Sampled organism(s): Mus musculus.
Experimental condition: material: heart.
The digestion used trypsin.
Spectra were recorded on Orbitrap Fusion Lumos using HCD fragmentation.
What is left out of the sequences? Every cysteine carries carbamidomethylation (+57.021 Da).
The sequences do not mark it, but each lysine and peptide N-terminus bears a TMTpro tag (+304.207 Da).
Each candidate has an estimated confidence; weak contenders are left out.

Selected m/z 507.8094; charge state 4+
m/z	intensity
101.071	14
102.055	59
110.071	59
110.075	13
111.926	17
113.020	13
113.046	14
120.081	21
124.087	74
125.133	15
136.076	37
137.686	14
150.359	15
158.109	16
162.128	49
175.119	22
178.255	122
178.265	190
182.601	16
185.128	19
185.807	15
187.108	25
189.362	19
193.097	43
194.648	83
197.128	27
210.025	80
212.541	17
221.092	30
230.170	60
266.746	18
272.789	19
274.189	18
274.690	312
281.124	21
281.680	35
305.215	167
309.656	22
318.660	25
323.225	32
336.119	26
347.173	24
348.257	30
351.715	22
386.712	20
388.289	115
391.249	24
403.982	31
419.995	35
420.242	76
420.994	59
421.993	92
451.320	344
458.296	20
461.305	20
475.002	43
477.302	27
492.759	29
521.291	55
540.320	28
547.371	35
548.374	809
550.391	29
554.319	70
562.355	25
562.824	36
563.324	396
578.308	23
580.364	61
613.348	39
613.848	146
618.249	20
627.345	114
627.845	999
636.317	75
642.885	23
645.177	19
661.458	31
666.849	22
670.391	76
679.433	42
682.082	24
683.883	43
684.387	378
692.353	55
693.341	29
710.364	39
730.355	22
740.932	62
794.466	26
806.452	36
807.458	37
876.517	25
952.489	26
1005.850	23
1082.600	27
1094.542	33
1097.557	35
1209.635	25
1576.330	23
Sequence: DTDGKELLPK
Estimated confidence: 0.99
Mods: only the fixed ones
Chemical formula: C72[13C]21H157N15[15N]6O27
Theoretical neutral mass: 2027.2084 Da
Precursor mass error: +0.0 ppm
Share of listed intensity explained: 55%
Bonds covered: 9 of 9
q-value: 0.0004
Organism: Mus musculus
Neutral mass: 2027.208 Da
Residues whose order the peaks leave open: none
Fragment annotation:
  627.85 b6++
  548.37 y2
  563.32 b5++
  684.39 b7++
  451.32 y1
  274.69 y2++
  305.22 intact tag
  420.24 b1
  636.32 b3
  554.32 b5-H2O++
  740.93 b8++
  102.06 imm. E
  521.29 b2
  661.46 y3
  693.34 b4
  562.36 internal KE